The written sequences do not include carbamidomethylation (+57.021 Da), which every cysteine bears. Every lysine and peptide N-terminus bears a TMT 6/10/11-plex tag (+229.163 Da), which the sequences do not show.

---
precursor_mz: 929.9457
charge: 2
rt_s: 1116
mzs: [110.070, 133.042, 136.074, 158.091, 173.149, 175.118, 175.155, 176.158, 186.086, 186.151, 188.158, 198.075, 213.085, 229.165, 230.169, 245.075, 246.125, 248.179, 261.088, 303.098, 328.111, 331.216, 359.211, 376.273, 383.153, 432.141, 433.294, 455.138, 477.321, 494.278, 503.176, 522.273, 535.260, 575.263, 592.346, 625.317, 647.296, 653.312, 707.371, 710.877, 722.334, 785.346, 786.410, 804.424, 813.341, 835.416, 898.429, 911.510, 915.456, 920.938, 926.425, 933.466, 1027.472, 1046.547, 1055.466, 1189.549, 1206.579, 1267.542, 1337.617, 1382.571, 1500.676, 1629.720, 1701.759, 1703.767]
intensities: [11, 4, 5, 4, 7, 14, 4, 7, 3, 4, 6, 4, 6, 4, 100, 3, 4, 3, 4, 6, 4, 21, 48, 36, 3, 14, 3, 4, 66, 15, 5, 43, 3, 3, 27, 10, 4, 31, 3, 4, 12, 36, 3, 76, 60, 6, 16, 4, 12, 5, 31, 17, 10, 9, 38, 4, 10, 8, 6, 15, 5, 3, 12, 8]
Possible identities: {"EYMCIEPDDTK": "99%"}
Mods: only the fixed ones | Formula: C74[13C]8H129N15[15N]2O27S2 | Bonds covered: 10 of 10 | Neutral mass: 1857.877 Da
Assigned peaks: 133.042 [imm C(cam)], 136.074 [imm Y], 213.085 [int(PD)], 230.169 [tag ion], 328.111 [int(PDD)], 331.216 [a_1+], 359.211 [b_1+], 376.273 [y_1+], 455.138 [int(YMC)], 477.321 [y_2+], 494.278 [a_2+], 522.273 [b_2+], 592.346 [y_3+], 625.317 [a_3+], 653.312 [b_3+], 707.371 [y_4+], 785.346 [a_4+], 786.410 [y_5-H2O+], 804.424 [y_5+], 813.341 [b_4+], 898.429 [a_5+], 915.456 [y_6-H2O+], 920.938 [precursor-H2O++], 926.425 [b_5+], 933.466 [y_6+], 1027.472 [a_6+], 1046.547 [y_7+], 1055.466 [b_6+], 1189.549 [y_8-NH3+], 1206.579 [y_8+], 1267.542 [b_8+], 1337.617 [y_9+], 1382.571 [b_9+], 1500.676 [y_10+]

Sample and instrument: Digestion enzyme: trypsin. Method used for fragmentation: HCD.